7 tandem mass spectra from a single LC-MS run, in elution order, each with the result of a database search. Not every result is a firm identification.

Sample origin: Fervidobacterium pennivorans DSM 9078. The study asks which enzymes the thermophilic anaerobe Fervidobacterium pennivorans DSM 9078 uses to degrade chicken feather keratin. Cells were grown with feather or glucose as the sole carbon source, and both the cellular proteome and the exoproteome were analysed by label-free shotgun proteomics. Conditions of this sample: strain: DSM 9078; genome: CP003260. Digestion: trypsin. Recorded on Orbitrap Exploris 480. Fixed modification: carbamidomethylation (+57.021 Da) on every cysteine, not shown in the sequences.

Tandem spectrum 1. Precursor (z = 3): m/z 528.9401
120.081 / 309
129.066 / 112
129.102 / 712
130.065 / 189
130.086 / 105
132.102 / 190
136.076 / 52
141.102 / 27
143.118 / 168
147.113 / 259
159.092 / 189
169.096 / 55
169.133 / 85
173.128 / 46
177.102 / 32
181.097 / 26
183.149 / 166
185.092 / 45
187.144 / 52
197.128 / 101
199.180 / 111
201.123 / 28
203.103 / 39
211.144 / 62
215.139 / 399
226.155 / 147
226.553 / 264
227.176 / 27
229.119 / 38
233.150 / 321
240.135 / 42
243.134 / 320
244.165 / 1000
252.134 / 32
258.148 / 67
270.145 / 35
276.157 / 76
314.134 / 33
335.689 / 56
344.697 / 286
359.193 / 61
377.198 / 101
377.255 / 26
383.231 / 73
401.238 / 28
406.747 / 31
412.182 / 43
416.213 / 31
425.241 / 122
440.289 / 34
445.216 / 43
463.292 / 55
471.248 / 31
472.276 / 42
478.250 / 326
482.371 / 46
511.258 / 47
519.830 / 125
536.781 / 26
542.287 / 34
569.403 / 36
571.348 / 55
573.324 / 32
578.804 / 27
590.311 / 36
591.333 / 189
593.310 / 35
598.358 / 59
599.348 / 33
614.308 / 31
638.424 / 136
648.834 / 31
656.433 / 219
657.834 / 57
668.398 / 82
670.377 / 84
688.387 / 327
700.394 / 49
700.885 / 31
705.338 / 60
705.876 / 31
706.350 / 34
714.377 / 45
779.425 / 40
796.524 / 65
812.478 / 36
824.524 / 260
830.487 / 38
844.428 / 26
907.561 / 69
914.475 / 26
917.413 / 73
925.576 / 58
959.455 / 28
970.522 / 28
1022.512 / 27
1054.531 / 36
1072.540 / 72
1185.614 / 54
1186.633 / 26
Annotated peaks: y1 +K 147.113, y2 +P 244.165, y3 +D 359.193, y4 +I 472.276, y5 +V 571.348, y6 +P 668.398, y7 +E(-18.01) 779.425, b2 +AG 129.066, b5 +FKW 590.311, b6 +D 705.338, b8 +TE(-18.01) 917.413, y1-H2O 129.102, y1-NH3 130.086, y2-H2O 226.155, int. PVID 425.241, imm(F) 120.081, imm(W) 159.092
Leading candidate: AGFKWDTE(-18.01)PVIDPK
P(correct): 45%
Close rivals: AGFKWDT(-18.01)EPVIDPK - 40%
The fragments leave the site open.

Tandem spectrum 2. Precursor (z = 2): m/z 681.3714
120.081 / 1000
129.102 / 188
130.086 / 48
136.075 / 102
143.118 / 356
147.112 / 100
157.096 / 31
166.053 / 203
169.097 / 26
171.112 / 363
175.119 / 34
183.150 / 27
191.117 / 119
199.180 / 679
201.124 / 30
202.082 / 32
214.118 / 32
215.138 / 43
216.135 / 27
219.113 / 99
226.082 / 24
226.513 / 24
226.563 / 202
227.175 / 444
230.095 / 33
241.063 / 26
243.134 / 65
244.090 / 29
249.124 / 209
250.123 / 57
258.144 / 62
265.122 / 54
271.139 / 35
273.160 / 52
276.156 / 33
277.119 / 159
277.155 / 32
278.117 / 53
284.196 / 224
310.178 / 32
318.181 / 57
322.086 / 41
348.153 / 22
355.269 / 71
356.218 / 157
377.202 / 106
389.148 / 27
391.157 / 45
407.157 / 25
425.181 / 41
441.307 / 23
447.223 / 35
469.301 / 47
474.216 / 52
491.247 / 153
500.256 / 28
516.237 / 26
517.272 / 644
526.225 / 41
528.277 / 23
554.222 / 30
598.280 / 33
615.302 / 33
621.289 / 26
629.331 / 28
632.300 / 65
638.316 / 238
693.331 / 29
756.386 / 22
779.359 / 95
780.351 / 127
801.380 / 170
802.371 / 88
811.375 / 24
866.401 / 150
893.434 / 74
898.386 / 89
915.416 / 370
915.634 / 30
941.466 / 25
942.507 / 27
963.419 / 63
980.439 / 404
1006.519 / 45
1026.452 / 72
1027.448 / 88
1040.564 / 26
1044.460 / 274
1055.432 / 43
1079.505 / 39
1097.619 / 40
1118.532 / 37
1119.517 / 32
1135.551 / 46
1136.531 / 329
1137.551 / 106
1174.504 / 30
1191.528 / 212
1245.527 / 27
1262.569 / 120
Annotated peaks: y1 +M(+15.99) 166.053, y2 +V 265.122, y6 693.331, y7 +S 780.351, y8 +L 893.434, y8^2 447.223, y9 +L 1006.519, y10 +E 1135.551, b2 +LI 227.175, b3 +E 356.218, b4 +L 469.301, b10 1097.619, y2-CH4SO 201.124, y10-NH3 1118.532, a2 199.180, a4 441.307
Leading candidate: LIELLSKDANVM(+15.99)
P(correct): 99%

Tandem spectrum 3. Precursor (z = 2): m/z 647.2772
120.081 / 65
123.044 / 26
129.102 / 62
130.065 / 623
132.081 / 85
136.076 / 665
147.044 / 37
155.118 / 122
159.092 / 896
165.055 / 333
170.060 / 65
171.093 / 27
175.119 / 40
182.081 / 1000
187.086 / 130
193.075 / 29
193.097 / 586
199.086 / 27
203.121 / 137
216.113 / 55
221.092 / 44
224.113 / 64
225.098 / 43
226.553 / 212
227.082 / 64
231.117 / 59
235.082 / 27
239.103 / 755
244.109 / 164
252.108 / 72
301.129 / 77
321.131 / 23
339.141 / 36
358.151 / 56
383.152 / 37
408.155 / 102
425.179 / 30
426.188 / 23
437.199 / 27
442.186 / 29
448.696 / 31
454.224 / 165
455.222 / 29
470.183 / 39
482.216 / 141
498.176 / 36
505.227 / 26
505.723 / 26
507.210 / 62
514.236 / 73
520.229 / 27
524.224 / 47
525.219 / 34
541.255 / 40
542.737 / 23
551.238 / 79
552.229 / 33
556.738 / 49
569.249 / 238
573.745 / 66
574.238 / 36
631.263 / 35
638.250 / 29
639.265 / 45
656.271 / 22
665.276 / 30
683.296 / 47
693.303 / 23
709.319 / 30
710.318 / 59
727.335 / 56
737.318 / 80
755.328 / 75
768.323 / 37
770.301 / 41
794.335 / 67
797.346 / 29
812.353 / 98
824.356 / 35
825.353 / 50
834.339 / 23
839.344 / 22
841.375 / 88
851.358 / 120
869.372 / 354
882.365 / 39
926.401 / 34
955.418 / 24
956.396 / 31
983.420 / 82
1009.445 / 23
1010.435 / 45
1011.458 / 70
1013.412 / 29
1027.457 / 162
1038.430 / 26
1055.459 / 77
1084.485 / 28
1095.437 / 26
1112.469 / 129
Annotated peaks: y1 +Y 182.081, y2 +G 239.103, y3 +W 425.179, b2 +VM 231.117, b4 +NH 482.216, b5 +S 569.249, b6 +W 755.328, b7 +G 812.353, b8 +G 869.372, b9 +W 1055.459, b10 +G 1112.469, b10^2 556.738, y2-H2O 221.092, b5-H2O 551.238, b5-NH3 552.229, b6-H2O 737.318, b7-H2O 794.335, b8-H2O 851.358, b8-H2O^2 426.188, b9-NH3 1038.430, b10-NH3 1095.437, a2 203.121, a4 454.224, a5 541.255, a6 727.335, a8 841.375, a9 1027.457, int. WG-CO 216.113, int. NH-CO 224.113, int. HS 225.098, int. WG 244.109, int. NH 252.108, int. WGG 301.129, int. NHS-H2O 321.131, int. NHS 339.141, int. GGWG 358.151, int. MNH 383.152, int. MNHS 470.183, int. NHSW 525.219, imm(Y) 136.076, imm(W) 159.092
Leading candidate: VMNHSWGGWGY
P(correct): 99%

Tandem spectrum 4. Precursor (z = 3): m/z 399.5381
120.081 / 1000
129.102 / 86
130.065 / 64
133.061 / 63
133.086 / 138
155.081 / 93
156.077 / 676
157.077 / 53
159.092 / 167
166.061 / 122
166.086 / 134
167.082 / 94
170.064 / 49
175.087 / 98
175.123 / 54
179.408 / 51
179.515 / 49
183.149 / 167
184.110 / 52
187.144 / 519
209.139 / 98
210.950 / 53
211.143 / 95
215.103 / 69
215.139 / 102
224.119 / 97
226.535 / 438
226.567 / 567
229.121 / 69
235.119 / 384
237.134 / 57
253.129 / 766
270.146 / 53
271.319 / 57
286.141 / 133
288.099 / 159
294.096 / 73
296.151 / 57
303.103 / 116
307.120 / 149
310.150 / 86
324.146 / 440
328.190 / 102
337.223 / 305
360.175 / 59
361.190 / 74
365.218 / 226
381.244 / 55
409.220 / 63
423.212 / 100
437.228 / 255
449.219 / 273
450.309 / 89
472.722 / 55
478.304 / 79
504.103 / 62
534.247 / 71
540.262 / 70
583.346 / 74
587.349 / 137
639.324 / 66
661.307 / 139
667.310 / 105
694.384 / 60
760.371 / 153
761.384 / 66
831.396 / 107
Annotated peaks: y1 +H 156.077, y2 +P 253.129, y5 +FNF 661.307, y6 +V 760.371, y7^2 +H 449.219, b3 +LWH 437.228, y2-H2O 235.119, int. WHV 423.212, imm(F) 120.081, imm(W) 159.092
Leading candidate: LWHVFNFPH
P(correct): 99%

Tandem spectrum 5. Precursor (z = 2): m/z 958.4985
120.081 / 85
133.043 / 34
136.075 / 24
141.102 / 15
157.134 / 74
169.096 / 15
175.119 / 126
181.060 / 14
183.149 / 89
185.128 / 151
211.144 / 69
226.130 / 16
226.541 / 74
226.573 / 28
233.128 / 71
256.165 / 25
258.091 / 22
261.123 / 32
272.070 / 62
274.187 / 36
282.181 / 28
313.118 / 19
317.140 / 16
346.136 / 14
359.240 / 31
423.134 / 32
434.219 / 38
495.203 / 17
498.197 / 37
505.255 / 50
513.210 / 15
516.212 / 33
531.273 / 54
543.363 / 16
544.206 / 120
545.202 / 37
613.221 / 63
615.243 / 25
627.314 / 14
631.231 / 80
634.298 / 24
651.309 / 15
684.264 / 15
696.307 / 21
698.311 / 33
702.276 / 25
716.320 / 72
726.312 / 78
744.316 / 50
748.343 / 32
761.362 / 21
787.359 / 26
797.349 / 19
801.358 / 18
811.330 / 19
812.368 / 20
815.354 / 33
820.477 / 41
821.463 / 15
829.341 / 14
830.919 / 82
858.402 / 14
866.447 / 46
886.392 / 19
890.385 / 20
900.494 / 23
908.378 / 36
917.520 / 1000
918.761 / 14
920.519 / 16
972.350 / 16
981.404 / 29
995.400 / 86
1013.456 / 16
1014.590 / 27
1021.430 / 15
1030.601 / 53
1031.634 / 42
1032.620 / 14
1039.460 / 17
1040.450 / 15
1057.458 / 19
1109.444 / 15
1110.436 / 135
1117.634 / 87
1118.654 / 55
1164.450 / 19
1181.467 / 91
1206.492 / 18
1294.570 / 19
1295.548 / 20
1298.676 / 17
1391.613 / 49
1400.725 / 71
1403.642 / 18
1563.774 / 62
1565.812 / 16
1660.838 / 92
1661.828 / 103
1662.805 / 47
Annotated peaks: y1 +R 175.119, y3 +AL 359.240, y5 +AI 543.363, y8 +GGY 820.477, y9 +P 917.520, y10 +I 1030.601, y11 +S 1117.634, y14 +D(-18.01)GE 1400.725, y15 +Y 1563.774, y16 +P 1660.838, y16^2 830.919, y17^2 +A 866.447, b2 +AL 185.128, b3 +A 256.165, b9 886.392, y9-NH3 900.494, a2 157.134, a9 858.402, int. AP-CO 141.102, int. AP 169.096, int. IP-CO 183.149, int. IP 211.144, int. PY-CO 233.128, int. PY 261.123, int. LAP 282.181, int. PYD(-18.01)GE 544.206, int. PYD(-18.01)GES 631.231, imm(Y) 136.075, y16 M+1 1661.828
Leading candidate: ALAPYD(-18.01)GESIPGGYAIALR
P(correct): 50%
Close rivals: ALAPYDGE(-18.01)SIPGGYAIALR - 40%
The fragments leave the site open.

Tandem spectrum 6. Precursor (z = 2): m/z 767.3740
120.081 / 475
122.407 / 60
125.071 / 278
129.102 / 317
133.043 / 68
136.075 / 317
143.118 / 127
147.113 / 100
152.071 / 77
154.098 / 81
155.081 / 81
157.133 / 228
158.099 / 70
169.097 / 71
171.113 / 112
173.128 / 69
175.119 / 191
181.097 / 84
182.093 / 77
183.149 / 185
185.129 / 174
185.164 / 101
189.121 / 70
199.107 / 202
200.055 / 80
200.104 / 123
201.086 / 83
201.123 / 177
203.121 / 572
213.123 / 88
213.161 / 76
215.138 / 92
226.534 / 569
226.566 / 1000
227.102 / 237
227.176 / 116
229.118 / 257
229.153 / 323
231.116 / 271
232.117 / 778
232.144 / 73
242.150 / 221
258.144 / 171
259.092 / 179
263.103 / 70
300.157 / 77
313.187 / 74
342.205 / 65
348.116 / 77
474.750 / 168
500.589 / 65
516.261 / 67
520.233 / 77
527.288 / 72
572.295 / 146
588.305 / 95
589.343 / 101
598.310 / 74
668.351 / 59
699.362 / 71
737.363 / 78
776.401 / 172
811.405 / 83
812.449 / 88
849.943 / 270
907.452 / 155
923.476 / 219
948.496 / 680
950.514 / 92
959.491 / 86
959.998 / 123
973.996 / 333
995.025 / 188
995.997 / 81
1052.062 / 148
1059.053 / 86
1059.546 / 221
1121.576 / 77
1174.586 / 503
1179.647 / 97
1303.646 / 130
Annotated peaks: y2 +GL 189.121, y5 +RPF 589.343, y8 +PFD 948.496, y8^2 474.750, y10 +PE 1174.586, y11 +E 1303.646, b2 +MV 231.116, y2-H2O 171.113, a2 203.121, imm(F) 120.081
Leading candidate: MVEPEPFDRPFGL
P(correct): 70%

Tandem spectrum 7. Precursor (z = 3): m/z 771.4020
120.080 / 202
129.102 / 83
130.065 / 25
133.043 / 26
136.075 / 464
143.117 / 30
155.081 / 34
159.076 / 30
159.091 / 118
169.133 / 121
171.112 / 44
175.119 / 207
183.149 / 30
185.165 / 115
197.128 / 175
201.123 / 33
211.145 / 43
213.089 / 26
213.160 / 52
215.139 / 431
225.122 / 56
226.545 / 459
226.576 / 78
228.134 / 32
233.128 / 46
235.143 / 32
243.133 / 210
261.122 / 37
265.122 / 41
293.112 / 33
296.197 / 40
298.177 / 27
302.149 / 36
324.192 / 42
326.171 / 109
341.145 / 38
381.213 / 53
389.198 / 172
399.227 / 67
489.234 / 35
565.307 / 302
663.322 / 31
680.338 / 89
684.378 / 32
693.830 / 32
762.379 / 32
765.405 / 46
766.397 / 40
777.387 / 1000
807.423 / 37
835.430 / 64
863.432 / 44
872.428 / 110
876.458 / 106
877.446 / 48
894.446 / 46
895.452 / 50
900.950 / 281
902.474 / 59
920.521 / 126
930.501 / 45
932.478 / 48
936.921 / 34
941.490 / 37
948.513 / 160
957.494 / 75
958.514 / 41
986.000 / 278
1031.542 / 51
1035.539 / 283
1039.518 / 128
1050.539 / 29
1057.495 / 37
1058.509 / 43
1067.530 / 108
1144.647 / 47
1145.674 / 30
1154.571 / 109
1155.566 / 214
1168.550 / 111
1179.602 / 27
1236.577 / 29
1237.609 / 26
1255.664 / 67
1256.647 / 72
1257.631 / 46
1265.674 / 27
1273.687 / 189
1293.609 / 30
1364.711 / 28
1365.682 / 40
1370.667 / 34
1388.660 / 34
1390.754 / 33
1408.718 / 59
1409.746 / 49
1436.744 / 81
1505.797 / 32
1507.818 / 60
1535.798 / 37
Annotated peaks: no assignments
Leading candidate: unknown